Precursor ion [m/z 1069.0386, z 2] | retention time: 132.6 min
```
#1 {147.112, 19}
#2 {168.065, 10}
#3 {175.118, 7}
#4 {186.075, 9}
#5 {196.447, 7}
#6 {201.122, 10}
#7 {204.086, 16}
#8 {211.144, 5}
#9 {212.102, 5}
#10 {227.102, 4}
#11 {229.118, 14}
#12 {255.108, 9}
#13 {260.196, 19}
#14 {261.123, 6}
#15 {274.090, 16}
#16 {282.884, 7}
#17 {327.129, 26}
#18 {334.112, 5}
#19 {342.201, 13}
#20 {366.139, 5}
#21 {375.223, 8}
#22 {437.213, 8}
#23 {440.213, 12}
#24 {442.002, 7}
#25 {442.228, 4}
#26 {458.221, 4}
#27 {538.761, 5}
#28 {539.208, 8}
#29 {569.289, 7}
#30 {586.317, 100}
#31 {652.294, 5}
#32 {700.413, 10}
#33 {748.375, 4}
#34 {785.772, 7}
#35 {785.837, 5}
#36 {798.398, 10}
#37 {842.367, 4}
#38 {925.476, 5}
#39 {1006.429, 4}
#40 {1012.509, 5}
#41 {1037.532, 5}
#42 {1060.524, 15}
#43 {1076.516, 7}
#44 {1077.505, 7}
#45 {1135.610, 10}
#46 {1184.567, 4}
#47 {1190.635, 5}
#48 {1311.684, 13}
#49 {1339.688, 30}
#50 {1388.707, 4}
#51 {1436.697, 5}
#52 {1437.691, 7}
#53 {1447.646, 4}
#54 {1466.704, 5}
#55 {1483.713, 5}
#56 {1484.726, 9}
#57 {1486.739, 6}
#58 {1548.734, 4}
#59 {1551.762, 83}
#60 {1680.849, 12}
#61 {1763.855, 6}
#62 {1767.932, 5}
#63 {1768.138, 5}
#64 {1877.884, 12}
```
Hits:
1) YPLAVRPFYTMPDPNDLK (probable, 90%)
Mods: none; Molecular formula: C100H149N23O27S; Precursor error: -4.1 ppm; Cleavages seen: 7 of 17; From protein: Aspartate--tRNA ligase, cytoplasmic (DARS1, A0A671XKG4); Neutral mass: 2136.063 Da; Residues the ladder does not order: Y1-P2, L3-R6, P7-M11, P12-D13, P14-N15
Explained peaks: y1 (147.112), y2 (260.196), y3 (375.223), y5 (586.317), y7 (798.398), b2 (261.123), b6 (700.413), b11 (1339.688), b13 (1551.762), b16 (1877.884), y5-NH3 (569.289), b10-H2O (1190.635), a11 (1311.684), precursor-NH3^2 (1060.524), internal DL-CO (201.122), internal PL (211.144), internal PN (212.102), internal DL (229.118), internal DPN (327.129), internal PNDL (440.213), internal PDPND (539.208), internal PDPNDL (652.294)

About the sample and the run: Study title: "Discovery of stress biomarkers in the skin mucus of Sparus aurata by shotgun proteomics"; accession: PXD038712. The sample analysed here came from Sparus aurata. Sample conditions: material: skin mucus; treatment: hypoxia. Proteins were cut into peptides with trypsin. Spectra were acquired on Q Exactive.